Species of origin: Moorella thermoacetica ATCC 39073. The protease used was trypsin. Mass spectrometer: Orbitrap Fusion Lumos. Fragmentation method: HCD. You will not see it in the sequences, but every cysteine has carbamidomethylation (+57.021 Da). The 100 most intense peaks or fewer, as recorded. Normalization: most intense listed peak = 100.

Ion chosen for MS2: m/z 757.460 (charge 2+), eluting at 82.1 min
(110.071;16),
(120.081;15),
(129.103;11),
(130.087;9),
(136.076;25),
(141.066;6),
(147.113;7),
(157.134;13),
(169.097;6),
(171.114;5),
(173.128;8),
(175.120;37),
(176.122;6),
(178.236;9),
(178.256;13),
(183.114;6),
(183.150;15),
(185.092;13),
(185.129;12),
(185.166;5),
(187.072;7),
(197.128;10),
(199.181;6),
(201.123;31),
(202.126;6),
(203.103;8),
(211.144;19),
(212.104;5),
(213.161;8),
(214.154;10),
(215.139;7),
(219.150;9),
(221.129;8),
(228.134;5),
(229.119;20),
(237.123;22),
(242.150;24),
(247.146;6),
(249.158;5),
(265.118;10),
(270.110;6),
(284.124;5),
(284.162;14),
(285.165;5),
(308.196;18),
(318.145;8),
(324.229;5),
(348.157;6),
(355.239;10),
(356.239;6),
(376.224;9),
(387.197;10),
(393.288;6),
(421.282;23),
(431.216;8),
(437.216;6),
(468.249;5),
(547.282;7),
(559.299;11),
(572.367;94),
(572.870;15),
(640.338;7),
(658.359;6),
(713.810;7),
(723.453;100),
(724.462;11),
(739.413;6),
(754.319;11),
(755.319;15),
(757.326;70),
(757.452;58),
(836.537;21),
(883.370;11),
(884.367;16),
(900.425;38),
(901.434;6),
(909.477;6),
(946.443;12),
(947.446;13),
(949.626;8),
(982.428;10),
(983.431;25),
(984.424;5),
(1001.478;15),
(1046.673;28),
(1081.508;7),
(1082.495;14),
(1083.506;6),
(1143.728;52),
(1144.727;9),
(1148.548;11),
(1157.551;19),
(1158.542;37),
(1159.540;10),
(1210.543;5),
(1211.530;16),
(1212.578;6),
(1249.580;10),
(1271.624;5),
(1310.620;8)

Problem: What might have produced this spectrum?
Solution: ALGEPPIIPVAPAIR
Match probability: 0.99

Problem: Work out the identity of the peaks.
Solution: 175.12 -> y(1) | 723.45 -> y(7) | 836.54 -> y(8) | 949.63 -> y(9) | 1046.67 -> y(10) | 1143.73 -> y(11) | 572.37 -> y(11)(2+) | 185.13 -> b(2) | 242.15 -> b(3) | 468.25 -> b(5) | 157.13 -> a(2) | 214.15 -> a(3) | 284.12 -> GEP internal | 308.20 -> PPI internal | 324.23 -> PII internal | 421.28 -> PPII internal | 176.12 -> y(1) iso1 | 572.87 -> y(11)(2+) iso1 | 724.46 -> y(7) iso1 | 1144.73 -> y(11) iso1

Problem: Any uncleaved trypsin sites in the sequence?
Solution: It has none.

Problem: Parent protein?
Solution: Xanthine dehydrogenase, molybdenum binding subunit apoprotein (Moth_1960, Q2RH31), residues 718 to 732; number of other genes with the same peptide: 1.